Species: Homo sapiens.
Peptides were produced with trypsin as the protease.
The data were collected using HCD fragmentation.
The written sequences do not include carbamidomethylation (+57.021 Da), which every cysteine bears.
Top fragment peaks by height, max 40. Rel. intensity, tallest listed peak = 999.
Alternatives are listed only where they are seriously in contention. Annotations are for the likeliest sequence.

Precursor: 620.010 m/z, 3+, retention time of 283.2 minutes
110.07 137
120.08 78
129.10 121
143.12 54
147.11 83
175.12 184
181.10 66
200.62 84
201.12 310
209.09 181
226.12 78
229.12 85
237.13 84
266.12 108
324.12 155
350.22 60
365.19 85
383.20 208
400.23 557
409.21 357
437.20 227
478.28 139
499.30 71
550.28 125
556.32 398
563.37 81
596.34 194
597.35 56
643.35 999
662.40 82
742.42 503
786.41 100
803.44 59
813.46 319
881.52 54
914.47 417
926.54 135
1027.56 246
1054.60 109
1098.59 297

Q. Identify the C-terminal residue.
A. Arginine, R.

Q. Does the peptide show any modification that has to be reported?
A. No, none to report.

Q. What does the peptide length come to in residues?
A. Number of residues: 17.

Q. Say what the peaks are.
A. 175.12 -> y1, 400.23 -> y3, 200.62 -> y3++, 499.30 -> y4, 556.32 -> y5, 643.35 -> y6, 742.42 -> y7, 813.46 -> y8, 926.54 -> y9, 1054.60 -> y10, 596.34 -> y11++, 383.20 -> y3-NH3, 209.09 -> b2-H2O, 324.12 -> b3-H2O, 437.20 -> b4-H2O, 550.28 -> b5-H2O, 786.41 -> b7-H2O, 914.47 -> b8-H2O, 1027.56 -> b9-H2O, 1098.59 -> b10-H2O, 201.12 -> internal DI-CO, 226.12 -> internal PQ, 229.12 -> internal DI, 237.13 -> internal VH, 266.12 -> internal HQ, 350.22 -> internal LVH, 365.19 -> internal VHQ, 478.28 -> internal LVHQ, 110.07 -> immonium H

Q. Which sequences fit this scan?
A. EPDILVHQLAVSGVPQR (0.99)

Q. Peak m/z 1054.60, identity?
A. m/z 1054.60, ion y10, the last 10 residues (QLAVSGVPQR), charge 1+.